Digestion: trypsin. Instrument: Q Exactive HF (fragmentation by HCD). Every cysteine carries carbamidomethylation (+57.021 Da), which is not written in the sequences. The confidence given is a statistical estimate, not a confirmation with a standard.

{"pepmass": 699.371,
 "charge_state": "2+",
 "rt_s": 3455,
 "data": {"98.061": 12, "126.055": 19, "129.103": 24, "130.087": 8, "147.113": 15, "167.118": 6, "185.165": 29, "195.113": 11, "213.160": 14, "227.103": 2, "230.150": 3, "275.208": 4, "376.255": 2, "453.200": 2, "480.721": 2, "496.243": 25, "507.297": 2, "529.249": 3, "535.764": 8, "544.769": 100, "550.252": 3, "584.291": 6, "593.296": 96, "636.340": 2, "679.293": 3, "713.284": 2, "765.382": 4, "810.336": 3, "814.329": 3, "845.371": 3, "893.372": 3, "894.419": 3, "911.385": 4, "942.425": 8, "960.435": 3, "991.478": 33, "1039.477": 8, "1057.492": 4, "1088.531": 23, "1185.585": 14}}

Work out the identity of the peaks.
129.103: y1-H2O
130.087: y1-NH3
147.113: y1
167.118: internal PP-CO
185.165: a2
195.113: internal PP
213.160: b2
227.103: internal PE
230.150: internal TK
275.208: y2
376.255: y3
453.200: internal PPEE
496.243: y8²⁺
507.297: y4
535.764: y9-H2O²⁺
544.769: y9²⁺
550.252: internal PPPEE
584.291: y10-H2O²⁺
593.296: y10²⁺
636.340: y5
679.293: internal PPPEEE
713.284: internal PPEEEM
765.382: y6
894.419: y7
991.478: y8
1088.531: y9
1185.585: y10

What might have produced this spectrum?
1. VLPPPEEEMTKK	almost certain, 99%

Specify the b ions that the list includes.
b2.

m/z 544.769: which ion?
m/z 544.769 is y9²⁺: the last 9 residues (PPEEEMTKK), charge 2+.

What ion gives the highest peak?
Assignment for m/z 544.769: y9²⁺, i.e. the last 9 residues (PPEEEMTKK), charge 2+.